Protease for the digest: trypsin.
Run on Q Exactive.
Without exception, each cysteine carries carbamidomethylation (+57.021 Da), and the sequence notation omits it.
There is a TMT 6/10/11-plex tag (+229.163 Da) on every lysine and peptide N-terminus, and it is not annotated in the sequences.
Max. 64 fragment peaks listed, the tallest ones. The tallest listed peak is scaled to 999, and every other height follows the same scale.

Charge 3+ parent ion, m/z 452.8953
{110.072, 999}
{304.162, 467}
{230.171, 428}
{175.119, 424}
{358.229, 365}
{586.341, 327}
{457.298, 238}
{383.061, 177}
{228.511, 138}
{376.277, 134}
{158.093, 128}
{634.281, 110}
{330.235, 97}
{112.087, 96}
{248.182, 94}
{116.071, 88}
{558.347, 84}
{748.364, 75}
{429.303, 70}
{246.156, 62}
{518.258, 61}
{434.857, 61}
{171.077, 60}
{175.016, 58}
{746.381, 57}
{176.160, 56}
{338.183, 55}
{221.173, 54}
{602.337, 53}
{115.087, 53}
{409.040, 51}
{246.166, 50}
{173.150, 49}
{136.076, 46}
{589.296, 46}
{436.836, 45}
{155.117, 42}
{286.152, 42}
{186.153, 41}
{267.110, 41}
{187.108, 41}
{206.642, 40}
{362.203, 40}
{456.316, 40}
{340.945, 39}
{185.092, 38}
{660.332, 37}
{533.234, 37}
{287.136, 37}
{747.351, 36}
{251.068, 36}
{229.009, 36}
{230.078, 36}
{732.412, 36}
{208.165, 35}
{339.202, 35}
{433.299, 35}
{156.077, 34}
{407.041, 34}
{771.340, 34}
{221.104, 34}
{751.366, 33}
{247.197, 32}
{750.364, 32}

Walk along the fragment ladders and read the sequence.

The precursor, m/z 452.8953 with charge state 3+, has neutral mass 1355.664 Da.

From the C-terminus, the y series, with water plus one proton (19.018) as its origin:
y1 175.119: +156.101 = R
y2 304.162: +129.043 = E
y4 533.234: +229.072 = tentatively D + N, order unknown
y5 634.281: +101.047 = T
y6 771.340: +137.059 = H
MH+ minus the last y ion: 585.33 = residues not identified by this step

b fragments, read from the N-terminus, starting with one proton (1.007):
b1 358.229: +357.222 = Q with the terminal +229.16
b2 457.298: +99.069 = V
b3 586.341: +129.043 = E

Putting the steps together: QVEHT(229.072 Da)ER. This is not a full sequence.

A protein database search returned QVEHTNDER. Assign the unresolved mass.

ND accounts for the 229.072 gap (calc. 229.070).
The peptide's calculated mass is 1355.663 Da.

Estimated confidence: 99%
What each peak is: 175.119: y1+ +R | 304.162: y2+ +E | 533.234: y4+ +ND | 634.281: y5+ +T | 771.340: y6+ +H | 358.229: b1+ +Q | 457.298: b2+ +V | 586.341: b3+ +E | 362.203: b4++ +H | 158.093: y1-NH3+ | 286.152: y2-H2O+ | 287.136: y2-NH3+ | 518.258: b7-H2O++ | 330.235: a1+ | 429.303: a2+ | 558.347: a3+ | 230.078: int. ND | 267.110: int. EH | 110.072: immonium H | 112.087: immonium R-NH3 | 230.171: tag ion